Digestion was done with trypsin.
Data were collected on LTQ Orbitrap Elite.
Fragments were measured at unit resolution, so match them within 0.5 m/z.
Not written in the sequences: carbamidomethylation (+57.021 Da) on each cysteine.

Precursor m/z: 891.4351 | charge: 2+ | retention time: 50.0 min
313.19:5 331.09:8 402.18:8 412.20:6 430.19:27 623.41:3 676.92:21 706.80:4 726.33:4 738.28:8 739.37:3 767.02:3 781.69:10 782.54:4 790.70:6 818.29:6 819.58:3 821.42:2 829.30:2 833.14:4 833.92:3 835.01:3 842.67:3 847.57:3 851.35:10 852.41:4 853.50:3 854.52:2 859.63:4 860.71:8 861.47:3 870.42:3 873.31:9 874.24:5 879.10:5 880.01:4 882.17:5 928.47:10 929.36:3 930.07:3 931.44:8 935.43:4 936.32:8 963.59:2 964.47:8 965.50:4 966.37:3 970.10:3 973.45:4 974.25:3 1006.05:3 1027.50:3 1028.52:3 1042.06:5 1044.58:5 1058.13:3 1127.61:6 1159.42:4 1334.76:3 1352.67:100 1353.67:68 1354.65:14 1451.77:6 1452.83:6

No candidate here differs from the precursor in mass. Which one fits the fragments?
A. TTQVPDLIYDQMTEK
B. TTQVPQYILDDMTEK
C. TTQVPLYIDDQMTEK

B

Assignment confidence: 0.99
Ions assigned: 738.28 is y6, 851.35 is y7 +L, 964.47 is y8 +I, 1127.61 is y9 +Y, 1352.67 is y11 +PQ, 676.92 is y11++, 1451.77 is y12 +V, 726.33 is y12++, 331.09 is b3 +TTQ, 430.19 is b4 +V, 818.29 is b7 +PQY, 931.44 is b8 +I, 1044.58 is b9 +L, 313.19 is b3-H2O, 412.20 is b4-H2O, 1027.50 is b9-NH3, 402.18 is a4, 739.37 is y6 isotope, 852.41 is y7 isotope, 965.50 is y8 isotope, 1353.67 is y11 isotope, 1452.83 is y12 isotope